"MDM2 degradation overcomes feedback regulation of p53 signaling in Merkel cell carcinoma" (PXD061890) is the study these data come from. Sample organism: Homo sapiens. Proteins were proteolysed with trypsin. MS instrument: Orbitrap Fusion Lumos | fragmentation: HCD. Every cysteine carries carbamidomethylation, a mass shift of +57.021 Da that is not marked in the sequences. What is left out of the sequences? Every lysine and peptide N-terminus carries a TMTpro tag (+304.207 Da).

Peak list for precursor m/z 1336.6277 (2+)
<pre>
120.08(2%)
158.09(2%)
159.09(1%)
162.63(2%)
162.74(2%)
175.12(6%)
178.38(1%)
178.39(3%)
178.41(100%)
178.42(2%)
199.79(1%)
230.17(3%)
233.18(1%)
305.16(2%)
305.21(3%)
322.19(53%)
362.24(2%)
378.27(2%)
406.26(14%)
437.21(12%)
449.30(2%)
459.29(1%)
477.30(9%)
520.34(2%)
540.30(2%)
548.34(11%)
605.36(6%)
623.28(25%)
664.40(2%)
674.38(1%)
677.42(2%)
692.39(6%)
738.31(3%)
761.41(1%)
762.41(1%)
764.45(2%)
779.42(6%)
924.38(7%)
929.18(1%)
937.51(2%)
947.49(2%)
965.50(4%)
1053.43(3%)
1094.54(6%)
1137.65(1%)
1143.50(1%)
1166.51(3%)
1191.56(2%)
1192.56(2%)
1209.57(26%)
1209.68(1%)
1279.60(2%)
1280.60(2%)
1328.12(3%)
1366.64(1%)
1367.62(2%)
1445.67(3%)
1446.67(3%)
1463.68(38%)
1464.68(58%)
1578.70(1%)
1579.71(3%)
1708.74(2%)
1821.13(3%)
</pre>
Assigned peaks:
120.08 → immonium F
158.09 → y1-NH3+
159.09 → immonium W
175.12 → y1+
305.16 → y2-NH3+
305.21 → tag ion
322.19 → y2+
378.27 → a1+
406.26 → b1+
437.21 → y3+
449.30 → a2+
459.29 → b2-H2O+
477.30 → b2+
520.34 → a3+
540.30 → internal-PSLLE
548.34 → b3+
605.36 → b4+
623.28 → y5+
664.40 → a5+
674.38 → b5-H2O+
692.39 → b5+
738.31 → y6+
761.41 → b6-H2O+
779.42 → b6+
924.38 → y7+
937.51 → a7+
947.49 → b7-H2O+
965.50 → b7+
1053.43 → y8+
1094.54 → b8+
1166.51 → y9+
1191.56 → b9-H2O+
1192.56 → b9-H2O+ iso1
1209.57 → b9+
1279.60 → y10+
1280.60 → y10+ iso1
1328.12 → precursor-NH3++
1366.64 → y11+
1445.67 → y12-H2O+
1446.67 → y12-H2O+ iso1
1463.68 → y12+
1464.68 → y12+ iso1
1578.70 → y13+
Proposed peptide: TAAGSSWEDPSLLEWDADDFR, probability 0.99
PTMs: only the fixed ones; Calculated mass: 2671.2363 Da; Matched intensity: 72%; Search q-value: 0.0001; Stretches of unproven order: A17-D18